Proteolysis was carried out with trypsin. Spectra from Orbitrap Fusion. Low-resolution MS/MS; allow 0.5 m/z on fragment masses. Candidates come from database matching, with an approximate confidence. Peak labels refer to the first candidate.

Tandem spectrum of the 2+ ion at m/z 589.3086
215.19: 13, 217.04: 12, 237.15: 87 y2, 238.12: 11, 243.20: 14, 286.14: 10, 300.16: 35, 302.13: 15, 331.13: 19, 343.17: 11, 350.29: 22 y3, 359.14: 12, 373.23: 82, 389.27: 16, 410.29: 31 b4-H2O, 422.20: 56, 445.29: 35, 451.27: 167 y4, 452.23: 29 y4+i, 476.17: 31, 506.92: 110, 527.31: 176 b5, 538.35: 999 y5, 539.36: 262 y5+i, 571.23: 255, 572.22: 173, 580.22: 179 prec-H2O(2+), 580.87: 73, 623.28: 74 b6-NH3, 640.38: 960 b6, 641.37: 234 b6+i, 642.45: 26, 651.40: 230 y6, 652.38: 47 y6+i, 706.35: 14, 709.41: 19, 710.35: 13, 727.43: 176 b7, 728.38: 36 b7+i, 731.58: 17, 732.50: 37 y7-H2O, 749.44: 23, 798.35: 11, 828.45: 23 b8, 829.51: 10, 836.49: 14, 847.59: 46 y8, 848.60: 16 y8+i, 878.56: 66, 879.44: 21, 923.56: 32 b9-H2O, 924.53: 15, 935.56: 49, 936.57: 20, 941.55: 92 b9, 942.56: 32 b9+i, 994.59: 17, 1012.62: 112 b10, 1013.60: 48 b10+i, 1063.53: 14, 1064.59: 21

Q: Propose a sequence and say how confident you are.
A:
1) SENPVLSTIAF | 99%